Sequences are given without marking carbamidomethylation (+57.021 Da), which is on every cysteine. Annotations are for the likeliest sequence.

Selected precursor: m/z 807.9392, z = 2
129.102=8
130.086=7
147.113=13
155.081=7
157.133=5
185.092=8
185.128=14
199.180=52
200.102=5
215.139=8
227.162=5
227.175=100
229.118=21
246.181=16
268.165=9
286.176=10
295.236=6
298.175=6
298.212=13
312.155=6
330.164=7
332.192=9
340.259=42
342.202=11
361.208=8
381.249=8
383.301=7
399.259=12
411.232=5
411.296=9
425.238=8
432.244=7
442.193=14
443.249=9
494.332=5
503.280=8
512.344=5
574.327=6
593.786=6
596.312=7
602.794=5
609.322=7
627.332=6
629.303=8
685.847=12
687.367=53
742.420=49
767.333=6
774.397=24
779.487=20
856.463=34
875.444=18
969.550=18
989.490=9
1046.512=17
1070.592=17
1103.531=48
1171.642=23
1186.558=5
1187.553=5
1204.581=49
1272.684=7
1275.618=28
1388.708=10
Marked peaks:
y1-H2O: 129.10
y1-NH3: 130.09
y1: 147.11
internal-LA-CO: 157.13
internal-SP: 185.09
internal-LA: 185.13
a2: 199.18
b2: 227.18
y2: 246.18
internal-LAT-H2O: 268.17
internal-LAT: 286.18
internal-LLA: 298.21
b3: 340.26
y3: 361.21
a4: 383.30
internal-LLAT: 399.26
b4: 411.30
y4: 432.24
internal-PSAAD: 442.19
b5-H2O: 494.33
y5: 503.28
b5: 512.34
y13-H2O(2+): 593.79
y13(2+): 602.79
y14-H2O(2+): 629.30
y15-H2O(2+): 685.85
y7: 687.37
y8: 774.40
y9: 875.44
y10: 989.49
y11: 1046.51
y12: 1103.53
y13-H2O: 1186.56
y13-NH3: 1187.55
y13: 1204.58
y14: 1275.62
y15: 1388.71
Matches:
1) LLLATGGNTSPSAADVK (0.99)
Molecular formula: C69H119N19O25 | Matched intensity: 67% | Protein match: 60s acidic ribosomal protein p2 (A0A0F7SIB2) | Location: 8-24 | Cleavage: one end was not made by the enzyme | Order not fixed by the main ion series: P11-S12

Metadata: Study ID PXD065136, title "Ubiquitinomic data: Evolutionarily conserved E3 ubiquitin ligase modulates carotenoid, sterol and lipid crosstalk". The sample material stems from Phaffia rhodozyma. Recorded for this sample: strain: CBS 6938; material: cells; time: 12 h culture; extract: K-ε-GG ubiquitin remnant peptide enrichment. The proteins had been digested by trypsin. Measured on Q Exactive HF-X (HCD).